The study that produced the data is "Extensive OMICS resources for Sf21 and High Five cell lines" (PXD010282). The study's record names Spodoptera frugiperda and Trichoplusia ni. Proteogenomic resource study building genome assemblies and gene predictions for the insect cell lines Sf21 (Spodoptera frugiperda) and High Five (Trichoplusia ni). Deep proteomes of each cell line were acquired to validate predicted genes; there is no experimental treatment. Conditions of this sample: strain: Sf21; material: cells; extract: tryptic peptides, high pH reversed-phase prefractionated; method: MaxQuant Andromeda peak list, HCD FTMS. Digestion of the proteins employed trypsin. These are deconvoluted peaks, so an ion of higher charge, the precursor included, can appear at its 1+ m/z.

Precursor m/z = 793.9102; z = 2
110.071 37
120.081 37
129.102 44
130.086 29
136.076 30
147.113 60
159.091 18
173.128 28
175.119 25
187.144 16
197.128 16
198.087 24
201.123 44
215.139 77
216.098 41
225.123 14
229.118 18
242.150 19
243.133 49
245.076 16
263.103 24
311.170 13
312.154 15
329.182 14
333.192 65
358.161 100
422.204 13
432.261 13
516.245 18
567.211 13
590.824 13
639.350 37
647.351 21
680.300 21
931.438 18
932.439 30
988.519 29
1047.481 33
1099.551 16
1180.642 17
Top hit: LEDLQNNLNTVWK, 99%
PTMs: none
Chemical formula: C70H111N19O23
Monoisotopic mass: 1585.8100 Da
Precursor mass error: -2.6 ppm
Intensity explained: 64%
Bond coverage: 7 of 12
Precursor neutral mass: 1585.806 Da
Peaks accounted for: {"b3": 358.161, "a2": 215.139, "y2": 333.192, "y1": 147.113, "b2": 243.133, "y1-H2O": 129.102, "internal TV": 201.123, "internal NT": 216.098, "y1-NH3": 130.086, "y8": 988.519, "internal TV-CO": 173.128, "internal NT-H2O": 198.087, "y5": 647.351, "internal LQ": 242.150, "internal DL": 229.118, "imm(W)": 159.091, "y9-NH3": 1099.551, "internal ED": 245.076, "internal LNT": 329.182, "b2-H2O": 225.123, "y3": 432.261, "internal LNT-H2O": 311.170}